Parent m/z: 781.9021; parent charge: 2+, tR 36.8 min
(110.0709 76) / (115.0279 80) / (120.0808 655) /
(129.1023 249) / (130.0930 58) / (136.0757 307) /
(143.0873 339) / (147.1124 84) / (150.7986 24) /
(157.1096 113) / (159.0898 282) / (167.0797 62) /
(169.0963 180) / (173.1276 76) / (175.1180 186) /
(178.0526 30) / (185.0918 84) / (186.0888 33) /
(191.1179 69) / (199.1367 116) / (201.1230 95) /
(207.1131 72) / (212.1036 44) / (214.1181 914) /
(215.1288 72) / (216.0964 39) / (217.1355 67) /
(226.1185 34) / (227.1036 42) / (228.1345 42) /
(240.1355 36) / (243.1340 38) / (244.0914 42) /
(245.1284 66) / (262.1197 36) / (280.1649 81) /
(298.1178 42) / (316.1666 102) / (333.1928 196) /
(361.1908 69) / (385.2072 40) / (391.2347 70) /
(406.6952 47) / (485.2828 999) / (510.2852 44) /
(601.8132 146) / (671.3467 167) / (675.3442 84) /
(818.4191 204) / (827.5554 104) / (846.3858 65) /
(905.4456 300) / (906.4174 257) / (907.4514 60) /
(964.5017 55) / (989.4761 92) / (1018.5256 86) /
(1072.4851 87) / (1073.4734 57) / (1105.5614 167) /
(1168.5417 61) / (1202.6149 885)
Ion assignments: 120.0808 -> immonium F, 157.1096 -> y1-18, 167.0797 -> int. PS-18, 173.1276 -> int. SL-28, 175.1180 -> y1, 185.0918 -> int. PS, 201.1230 -> int. SL, 212.1036 -> int. PN, 214.1181 -> b3, 245.1284 -> int. FP, 316.1666 -> int. AFP, 333.1928 -> a4, 361.1908 -> b4, 385.2072 -> int. PSLS, 485.2828 -> y4, 601.8132 -> y11^2+, 671.3467 -> y6, 675.3442 -> y12^2+, 818.4191 -> y7, 905.4456 -> y8, 1018.5256 -> y9, 1105.5614 -> y10, 1202.6149 -> y11
Ranked matches:
1. AAAFPSLSFADPNVR (99%)
Modified residues: none | Formula: C71H107N19O21 | Calculated mass: 1561.7889 Da | Error: +0.5 ppm | Share of listed intensity explained: 62% | Bond coverage: 9 of 14 | Observed mass: 1561.790 Da

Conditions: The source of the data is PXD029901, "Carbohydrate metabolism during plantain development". Sample from Musa AAB Group. Cleavage enzyme: trypsin. Source instrument: Q Exactive.